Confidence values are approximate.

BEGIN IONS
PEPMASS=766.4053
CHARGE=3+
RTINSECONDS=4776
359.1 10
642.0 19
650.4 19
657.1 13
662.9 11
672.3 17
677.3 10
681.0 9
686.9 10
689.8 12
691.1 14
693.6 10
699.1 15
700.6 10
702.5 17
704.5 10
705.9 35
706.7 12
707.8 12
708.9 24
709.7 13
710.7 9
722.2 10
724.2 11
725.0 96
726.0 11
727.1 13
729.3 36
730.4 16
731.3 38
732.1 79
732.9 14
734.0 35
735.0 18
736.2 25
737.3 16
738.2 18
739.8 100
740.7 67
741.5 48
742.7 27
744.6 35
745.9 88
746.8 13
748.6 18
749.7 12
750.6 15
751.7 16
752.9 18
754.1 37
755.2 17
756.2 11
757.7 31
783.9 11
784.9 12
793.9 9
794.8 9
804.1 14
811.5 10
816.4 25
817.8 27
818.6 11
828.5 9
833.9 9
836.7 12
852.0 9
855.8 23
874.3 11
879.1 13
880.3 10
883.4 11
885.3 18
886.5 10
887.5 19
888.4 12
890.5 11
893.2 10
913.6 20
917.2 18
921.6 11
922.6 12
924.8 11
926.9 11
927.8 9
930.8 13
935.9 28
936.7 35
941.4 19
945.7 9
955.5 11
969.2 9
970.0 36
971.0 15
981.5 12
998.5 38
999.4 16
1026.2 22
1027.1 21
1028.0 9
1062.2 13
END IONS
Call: [Carbamidomethyl]-TALINADELPTDVASGEALLAR
Conf.: less likely, 25%
Also possible: other [more likely than not, 75%]
Peak assignments:
359.1	y3
650.4	y13 2+
672.3	y6
705.9	b13 2+
729.3	y7
730.4	y7 13C
741.5	b14 2+
784.9	b15 2+
816.4	y8
885.3	b8
887.5	y9
888.4	y9 13C
913.6	b18 2+
921.6	y18 2+
970.0	b19 2+
998.5	b9
999.4	b9 13C
1062.2	b21 2+

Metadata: The proteins had been digested by trypsin. The experiment used CID for fragmentation. MS2 resolution: low (0.5 m/z tolerance).